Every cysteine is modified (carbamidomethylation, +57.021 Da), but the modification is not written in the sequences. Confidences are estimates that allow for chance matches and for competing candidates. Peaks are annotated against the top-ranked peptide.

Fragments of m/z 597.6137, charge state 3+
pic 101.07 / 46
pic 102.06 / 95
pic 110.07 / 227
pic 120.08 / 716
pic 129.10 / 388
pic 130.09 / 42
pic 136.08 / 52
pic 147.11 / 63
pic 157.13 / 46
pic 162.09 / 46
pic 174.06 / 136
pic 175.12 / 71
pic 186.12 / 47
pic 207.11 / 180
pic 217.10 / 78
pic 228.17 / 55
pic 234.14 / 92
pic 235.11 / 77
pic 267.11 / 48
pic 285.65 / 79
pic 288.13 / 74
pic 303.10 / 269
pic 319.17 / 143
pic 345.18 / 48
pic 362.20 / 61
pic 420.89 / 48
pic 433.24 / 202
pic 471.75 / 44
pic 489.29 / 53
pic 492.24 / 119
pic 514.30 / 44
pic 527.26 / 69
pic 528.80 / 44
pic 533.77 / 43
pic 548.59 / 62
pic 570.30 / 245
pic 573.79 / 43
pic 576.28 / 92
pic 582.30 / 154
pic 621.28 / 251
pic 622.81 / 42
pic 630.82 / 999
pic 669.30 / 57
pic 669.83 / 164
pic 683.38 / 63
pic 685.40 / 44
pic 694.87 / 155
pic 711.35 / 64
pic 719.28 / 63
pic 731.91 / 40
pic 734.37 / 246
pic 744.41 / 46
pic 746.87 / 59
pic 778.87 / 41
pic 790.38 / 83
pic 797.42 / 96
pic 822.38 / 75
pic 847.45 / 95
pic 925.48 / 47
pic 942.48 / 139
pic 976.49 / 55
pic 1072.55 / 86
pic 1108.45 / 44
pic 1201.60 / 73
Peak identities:
147.11 → y1
234.14 → y2
362.20 → y3
433.24 → y4
570.30 → y5
285.65 → y5++
683.38 → y6
797.42 → y7
925.48 → y8
1072.55 → y9
1201.60 → y10
669.83 → y11++
778.87 → y13++
822.38 → y14++
548.59 → y14+++
235.11 → b2
719.28 → b6
1108.45 → b9
129.10 → y1-H2O
130.09 → y1-NH3
345.18 → y3-NH3
746.87 → y13-CH4SO++
790.38 → y14-CH4SO++
217.10 → b2-H2O
288.13 → b3-H2O
207.11 → a2
576.28 → p-CH4SO+++
101.07 → Q immonium
102.06 → E immonium
110.07 → H immonium
120.08 → F immonium
Suggested sequence: FSAM[Oxidation]HEFQNLHAQSK (secure)
Modifications: oxidation on M4 | Formula: C78H115N23O24S | Backbone bonds with an ion: 13 of 14 | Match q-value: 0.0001 | Protein match: Glycogen [starch] synthase, muscle (GYS1, P13807) | Neutral mass: 1789.819 Da | Order not fixed by the main ion series: A3-M4

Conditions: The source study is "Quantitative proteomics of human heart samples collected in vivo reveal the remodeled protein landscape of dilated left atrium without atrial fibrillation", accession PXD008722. Sample organism: Homo sapiens. The sample: material: right atrium biopsy; clinical group: mitral valve regurgitation; fraction: 4. Cleavage enzyme: trypsin. Acquisition: HCD on Q Exactive.